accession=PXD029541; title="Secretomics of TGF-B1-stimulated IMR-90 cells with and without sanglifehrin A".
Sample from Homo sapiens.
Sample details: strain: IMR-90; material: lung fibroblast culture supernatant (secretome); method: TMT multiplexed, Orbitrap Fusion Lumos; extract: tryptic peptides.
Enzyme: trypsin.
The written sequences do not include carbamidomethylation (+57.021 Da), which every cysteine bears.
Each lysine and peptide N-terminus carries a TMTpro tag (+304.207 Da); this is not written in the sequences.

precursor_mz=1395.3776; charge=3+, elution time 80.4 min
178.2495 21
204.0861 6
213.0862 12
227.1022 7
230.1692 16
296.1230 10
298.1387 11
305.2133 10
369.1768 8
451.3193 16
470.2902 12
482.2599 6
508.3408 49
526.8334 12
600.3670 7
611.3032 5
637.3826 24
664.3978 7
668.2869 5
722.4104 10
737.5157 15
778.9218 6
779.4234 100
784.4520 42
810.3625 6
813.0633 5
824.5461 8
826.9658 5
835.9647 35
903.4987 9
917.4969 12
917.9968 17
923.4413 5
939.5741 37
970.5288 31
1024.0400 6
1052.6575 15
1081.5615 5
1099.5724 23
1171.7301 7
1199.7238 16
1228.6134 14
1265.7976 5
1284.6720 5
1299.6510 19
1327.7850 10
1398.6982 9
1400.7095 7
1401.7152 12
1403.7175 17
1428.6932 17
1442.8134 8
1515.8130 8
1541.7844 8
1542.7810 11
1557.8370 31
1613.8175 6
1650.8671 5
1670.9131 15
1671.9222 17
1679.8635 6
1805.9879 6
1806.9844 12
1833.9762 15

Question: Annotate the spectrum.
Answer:
mz,ion
451.32,y1
508.34,y2
637.38,y3
784.45,y4
970.53,y5
1099.57,y6
1228.61,y7
1299.65,y8
1428.69,y9
1541.78,y10
737.52,b1
824.55,b2
939.57,b3
470.29,b3^2+
1052.66,b4
526.83,b4^2+
1199.72,b5
600.37,b5^2+
1327.79,b6
664.40,b6^2+
1442.81,b7
1557.84,b8
779.42,b8^2+
1670.91,b9
835.96,b9^2+
1833.98,b10
917.50,b10^2+
1081.56,y6-H2O
826.97,b9-H2O^2+
1171.73,a5
1805.99,a10
213.09,internal PD
227.10,internal PE
298.14,internal PEA
369.18,internal PEAA
482.26,internal PEAAL
611.30,internal PEAALE
305.21,cleaved tag
918.00,b10^2+ iso1
1542.78,y10 iso1
1671.92,b9 iso1
1806.98,a10 iso1

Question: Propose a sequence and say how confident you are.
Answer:
- KSDLFQDDLYPDTAGPEAALEAEEWFEGK 99%